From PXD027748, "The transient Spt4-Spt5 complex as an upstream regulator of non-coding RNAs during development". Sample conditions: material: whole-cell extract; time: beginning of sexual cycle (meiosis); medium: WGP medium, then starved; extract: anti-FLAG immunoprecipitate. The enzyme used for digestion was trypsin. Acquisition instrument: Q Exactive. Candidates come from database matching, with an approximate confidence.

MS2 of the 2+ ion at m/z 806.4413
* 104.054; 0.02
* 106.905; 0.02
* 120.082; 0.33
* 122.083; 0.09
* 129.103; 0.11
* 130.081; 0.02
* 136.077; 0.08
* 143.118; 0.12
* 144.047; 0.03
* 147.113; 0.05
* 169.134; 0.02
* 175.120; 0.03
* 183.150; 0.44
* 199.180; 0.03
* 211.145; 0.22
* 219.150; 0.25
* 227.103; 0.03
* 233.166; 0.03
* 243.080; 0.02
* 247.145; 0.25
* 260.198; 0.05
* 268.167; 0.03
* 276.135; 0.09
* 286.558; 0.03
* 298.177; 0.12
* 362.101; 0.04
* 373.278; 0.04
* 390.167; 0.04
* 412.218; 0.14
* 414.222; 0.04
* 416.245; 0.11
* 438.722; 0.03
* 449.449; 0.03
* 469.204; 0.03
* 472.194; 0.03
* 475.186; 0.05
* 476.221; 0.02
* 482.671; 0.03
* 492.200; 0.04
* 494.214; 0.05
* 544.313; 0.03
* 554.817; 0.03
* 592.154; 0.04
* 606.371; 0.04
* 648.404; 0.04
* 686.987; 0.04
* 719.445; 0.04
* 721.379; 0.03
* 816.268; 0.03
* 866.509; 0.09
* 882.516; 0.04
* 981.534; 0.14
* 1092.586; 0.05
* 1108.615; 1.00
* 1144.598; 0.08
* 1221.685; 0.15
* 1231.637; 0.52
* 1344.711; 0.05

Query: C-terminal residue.
That is lysine (K).

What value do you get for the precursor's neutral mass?
Computed: 1610.868 Da. Method: (m/z − 1.00728) × 2.

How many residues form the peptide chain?
14 residues.

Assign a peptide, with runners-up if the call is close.
GIPLSYDAFFQLLK [0.99]

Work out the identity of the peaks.
147.113 -> y1; 260.198 -> y2; 373.278 -> y3; 648.404 -> y5; 866.509 -> y7; 981.534 -> y8; 1144.598 -> y9; 1231.637 -> y10; 1344.711 -> y11; 721.379 -> y12^2; 268.167 -> b3; 129.103 -> y1-18; 143.118 -> a2; 298.177 -> int. PLS; 120.082 -> F immonium; 136.077 -> Y immonium